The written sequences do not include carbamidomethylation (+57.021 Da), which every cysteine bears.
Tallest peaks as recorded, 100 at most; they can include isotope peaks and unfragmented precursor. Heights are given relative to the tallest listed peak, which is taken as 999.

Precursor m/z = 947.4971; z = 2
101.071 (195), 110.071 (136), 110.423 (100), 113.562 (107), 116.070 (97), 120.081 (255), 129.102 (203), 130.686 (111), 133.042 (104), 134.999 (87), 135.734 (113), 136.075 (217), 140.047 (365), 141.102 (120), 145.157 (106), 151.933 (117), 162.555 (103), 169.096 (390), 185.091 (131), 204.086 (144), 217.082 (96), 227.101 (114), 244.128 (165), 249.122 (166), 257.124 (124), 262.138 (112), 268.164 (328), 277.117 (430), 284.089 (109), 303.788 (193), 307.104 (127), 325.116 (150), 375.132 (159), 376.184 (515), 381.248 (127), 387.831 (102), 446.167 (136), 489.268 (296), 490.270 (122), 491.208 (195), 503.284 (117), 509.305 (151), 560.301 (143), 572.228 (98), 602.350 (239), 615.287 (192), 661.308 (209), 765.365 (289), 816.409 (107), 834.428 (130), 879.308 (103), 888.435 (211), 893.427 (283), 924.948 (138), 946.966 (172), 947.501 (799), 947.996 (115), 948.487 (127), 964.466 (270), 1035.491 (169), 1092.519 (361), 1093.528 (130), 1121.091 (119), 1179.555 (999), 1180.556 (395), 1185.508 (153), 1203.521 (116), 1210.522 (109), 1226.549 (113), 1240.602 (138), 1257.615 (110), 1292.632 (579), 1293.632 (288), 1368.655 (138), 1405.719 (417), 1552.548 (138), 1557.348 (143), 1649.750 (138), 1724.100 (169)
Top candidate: FEVILISGAAQGNTTSGTK
Chance of being right: 99%
Mods: none
Precursor error: -2.5 ppm
Matched intensity: 43%
Cleavages seen: 10 of 18
Protein: Kinesin-like protein 6 (LOC116289302, A0A6P8HHG7)
Position in protein: 628-646
Order taken from the database: F1-E2, G12-K19
Ions assigned:
ion	m/z
y13	1179.555
y14	1292.632
b3	376.184
b2	277.117
y15	1405.719
y13 iso1	1180.556
y12	1092.519
b4	489.268
y8	765.365
y14 iso1	1293.632
y9	893.427
y10	964.466
Imm-F	120.081
b5	602.350
y1-18	129.102
Imm-Q	101.071
y11	1035.491
a2	249.122
y12 iso1	1093.528
internal AQG	257.124
b4 iso1	490.270

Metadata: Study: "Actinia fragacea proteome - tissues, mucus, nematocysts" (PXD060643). The sample derives from Actinia fragacea. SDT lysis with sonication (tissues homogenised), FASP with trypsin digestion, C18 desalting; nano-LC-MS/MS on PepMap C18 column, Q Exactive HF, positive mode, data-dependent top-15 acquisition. Sample conditions: extract: SDT buffer protein extract, trypsin digest. Enzyme: trypsin. Fragment spectra were generated by HCD and measured on Q Exactive HF.